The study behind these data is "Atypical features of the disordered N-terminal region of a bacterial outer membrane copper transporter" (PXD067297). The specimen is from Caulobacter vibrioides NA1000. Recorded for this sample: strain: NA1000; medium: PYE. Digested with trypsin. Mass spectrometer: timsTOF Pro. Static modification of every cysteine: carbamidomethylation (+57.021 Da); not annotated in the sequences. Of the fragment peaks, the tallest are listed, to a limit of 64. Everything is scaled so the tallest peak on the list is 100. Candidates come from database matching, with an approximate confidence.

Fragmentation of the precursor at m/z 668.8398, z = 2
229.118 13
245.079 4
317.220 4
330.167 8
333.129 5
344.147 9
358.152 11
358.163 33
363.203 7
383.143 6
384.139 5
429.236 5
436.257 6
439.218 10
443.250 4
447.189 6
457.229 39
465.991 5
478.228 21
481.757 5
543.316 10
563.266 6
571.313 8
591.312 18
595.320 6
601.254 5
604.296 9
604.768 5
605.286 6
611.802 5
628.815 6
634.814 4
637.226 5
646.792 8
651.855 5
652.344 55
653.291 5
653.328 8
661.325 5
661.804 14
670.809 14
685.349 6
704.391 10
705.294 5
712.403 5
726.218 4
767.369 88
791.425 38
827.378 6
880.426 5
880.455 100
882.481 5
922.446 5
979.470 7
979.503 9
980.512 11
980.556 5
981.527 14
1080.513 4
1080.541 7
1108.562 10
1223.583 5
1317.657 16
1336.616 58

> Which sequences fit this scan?
IDEVLDGGSLYR
Probability correct: 0.99

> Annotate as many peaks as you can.
229.118 b2, 245.079 internal DE, 330.167 a3, 344.147 internal DEV, 358.163 b3, 429.236 a4, 439.218 b4-H2O, 457.229 b4, 481.757 y9-NH3(2+), 595.320 y5, 652.344 y6, 685.349 b6, 767.369 y7, 880.455 y8, 979.503 y9, 980.512 y9 M+1, 1108.562 y10, 1223.583 y11

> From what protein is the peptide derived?
Conserved hypothetical cytosolic protein (CCNA_02249, A0A0H3C9C8), residues 39 to 50.

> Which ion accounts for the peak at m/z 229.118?
The peak at m/z 229.118 is assigned to b2, which represents the first 2 residues (ID), charge 1+.

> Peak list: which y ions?
y5, y6, y7, y8, y9, y10 and y11.

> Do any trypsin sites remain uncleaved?
No missed cleavages.